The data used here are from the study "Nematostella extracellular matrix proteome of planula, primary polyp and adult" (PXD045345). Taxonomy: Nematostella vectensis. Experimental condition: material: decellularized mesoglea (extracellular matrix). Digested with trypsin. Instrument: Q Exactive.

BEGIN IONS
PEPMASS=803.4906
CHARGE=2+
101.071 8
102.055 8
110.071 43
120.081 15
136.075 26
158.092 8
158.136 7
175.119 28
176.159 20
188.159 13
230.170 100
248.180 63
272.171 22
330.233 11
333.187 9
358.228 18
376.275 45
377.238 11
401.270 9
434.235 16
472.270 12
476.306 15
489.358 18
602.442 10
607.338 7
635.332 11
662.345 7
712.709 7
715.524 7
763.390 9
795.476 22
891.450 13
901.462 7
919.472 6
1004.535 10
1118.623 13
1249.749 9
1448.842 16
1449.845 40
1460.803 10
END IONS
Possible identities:
1. (tmt)-QNYQQLLLK(tmt): 99%
Modifications: a TMT 6/10/11-plex tag on the N-terminus and a TMT 6/10/11-plex tag on K9
Chemical formula: C68[13C]8H126N16[15N]2O19
Precursor error: +0.7 ppm
Explained intensity: 42%
Bonds covered: 8 of 8
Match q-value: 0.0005
Organism: Nematostella vectensis
Observed mass: 1604.967 Da
Order not fixed by the main ion series: none
Matched peaks: 376.275 = y1; 489.358 = y2; 602.442 = y3; 715.524 = y4; 358.228 = b1; 472.270 = b2; 635.332 = b3; 763.390 = b4; 891.450 = b5; 1004.535 = b6; 330.233 = a1; 607.338 = a3; 101.071 = Q immonium; 136.075 = Y immonium; 230.170 = whole tag